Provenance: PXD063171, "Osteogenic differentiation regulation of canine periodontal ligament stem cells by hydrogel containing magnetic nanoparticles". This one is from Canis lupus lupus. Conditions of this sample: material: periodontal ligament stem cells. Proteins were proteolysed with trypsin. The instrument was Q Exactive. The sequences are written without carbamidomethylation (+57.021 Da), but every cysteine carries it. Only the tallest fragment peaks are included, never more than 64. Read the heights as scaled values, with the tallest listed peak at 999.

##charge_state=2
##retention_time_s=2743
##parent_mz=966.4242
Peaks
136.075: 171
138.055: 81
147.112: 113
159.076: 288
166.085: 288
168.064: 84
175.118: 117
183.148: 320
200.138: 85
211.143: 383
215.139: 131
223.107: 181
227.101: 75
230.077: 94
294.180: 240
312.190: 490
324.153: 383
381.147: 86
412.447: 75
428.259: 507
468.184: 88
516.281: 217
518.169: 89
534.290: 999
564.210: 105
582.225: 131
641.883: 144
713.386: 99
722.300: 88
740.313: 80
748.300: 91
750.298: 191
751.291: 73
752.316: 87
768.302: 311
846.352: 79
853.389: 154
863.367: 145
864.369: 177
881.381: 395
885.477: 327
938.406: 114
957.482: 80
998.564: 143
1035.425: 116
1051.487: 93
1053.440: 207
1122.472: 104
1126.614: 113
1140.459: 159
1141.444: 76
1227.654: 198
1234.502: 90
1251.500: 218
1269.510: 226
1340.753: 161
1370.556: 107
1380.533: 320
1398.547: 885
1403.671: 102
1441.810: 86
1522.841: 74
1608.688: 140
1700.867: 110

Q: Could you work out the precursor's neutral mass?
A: The expression (m/z − 1.00728) × 2 evaluates to 1930.834 Da.

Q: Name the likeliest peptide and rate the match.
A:
* EGGHSNWLGDSEEPLTGF, probability 99%

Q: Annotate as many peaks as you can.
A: 159.076 is a2, 166.085 is y1, 183.148 is PL-28 internal, 211.143 is PL internal, 215.139 is LT internal, 223.107 is y2, 227.101 is EP internal, 294.180 is PLT-18 internal, 312.190 is PLT internal, 324.153 is y3, 381.147 is b4, 468.184 is b5, 516.281 is y5-18, 534.290 is y5, 564.210 is b6-18, 582.225 is b6, 748.300 is b14(2+), 750.298 is b7-18, 768.302 is b7, 846.352 is b16-18(2+), 853.389 is a8, 863.367 is b8-18, 864.369 is b8-17, 881.381 is b8, 938.406 is b9, 1035.425 is b10-18, 1053.440 is b10, 1122.472 is b11-18, 1140.459 is b11, 1251.500 is b12-18, 1269.510 is b12, 1370.556 is a13, 1380.533 is b13-18, 1398.547 is b13, 1608.688 is b15

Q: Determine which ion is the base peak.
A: At m/z 534.290 the ion is y5, which denotes the last 5 residues (PLTGF), charge 1+.